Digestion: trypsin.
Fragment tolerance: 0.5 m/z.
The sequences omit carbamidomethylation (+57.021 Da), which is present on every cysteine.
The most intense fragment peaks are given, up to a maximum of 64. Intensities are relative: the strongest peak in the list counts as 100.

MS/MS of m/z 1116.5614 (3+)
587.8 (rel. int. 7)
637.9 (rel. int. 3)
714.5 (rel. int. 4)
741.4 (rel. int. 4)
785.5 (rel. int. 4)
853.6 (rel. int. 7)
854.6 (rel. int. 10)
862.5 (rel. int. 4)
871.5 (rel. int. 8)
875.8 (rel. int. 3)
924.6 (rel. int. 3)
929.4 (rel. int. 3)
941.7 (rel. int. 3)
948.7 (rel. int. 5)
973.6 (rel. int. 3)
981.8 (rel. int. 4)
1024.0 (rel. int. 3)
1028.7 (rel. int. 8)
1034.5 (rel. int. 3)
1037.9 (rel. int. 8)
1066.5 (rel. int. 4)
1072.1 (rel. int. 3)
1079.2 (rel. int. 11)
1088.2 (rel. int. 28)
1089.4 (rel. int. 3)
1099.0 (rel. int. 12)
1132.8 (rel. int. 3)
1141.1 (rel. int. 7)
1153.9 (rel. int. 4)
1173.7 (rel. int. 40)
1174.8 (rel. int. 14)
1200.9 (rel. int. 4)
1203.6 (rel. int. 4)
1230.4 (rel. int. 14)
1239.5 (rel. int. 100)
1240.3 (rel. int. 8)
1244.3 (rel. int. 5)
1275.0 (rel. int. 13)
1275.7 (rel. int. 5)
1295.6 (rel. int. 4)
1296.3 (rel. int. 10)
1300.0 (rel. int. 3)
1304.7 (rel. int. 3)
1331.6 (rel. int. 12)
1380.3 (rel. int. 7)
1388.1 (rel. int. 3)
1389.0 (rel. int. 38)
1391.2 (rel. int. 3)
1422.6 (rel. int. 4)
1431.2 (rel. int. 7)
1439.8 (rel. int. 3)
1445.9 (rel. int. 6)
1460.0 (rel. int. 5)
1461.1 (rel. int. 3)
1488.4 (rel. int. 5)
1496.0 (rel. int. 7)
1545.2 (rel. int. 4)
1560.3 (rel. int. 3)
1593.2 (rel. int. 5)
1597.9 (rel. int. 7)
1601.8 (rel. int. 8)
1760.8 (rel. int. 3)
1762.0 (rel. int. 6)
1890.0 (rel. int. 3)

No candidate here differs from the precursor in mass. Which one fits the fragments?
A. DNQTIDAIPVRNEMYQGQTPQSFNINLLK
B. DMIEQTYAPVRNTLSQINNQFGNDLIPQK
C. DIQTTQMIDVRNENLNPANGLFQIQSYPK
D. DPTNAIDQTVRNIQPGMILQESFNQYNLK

DNQTIDAIPVRNEMYQGQTPQSFNINLLK, labeled A.

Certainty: 99%
Annotated peaks:
| m/z | ion |
|---|---|
| 1239.5 | y21^2 |
| 1173.7 | y10 |
| 1389.0 | y24^2 |
| 1088.2 | b19^2 |
| 1174.8 | y10 iso1 |
| 1230.4 | y21-H2O^2 |
| 1275.0 | y11 |
| 1331.6 | y23^2 |
| 1079.2 | b19-H2O^2 |
| 854.6 | b8-NH3 |
| 1028.7 | b18-H2O^2 |
| 1037.9 | b18^2 |
| 871.5 | b8 |
| 1496.0 | y26^2 |
| 1141.1 | y19^2 |
| 1597.9 | b14 |
| 1488.4 | b26^2 |
| 948.7 | y8 |
| 1460.0 | y13 |
| 1244.3 | b22^2 |
| 1200.9 | b21^2 |
| 741.4 | b7-NH3 |
| 714.5 | y6 |
| 1760.8 | b15 |
| 973.6 | b17^2 |
| 941.7 | y16^2 |
| 1461.1 | y13 iso1 |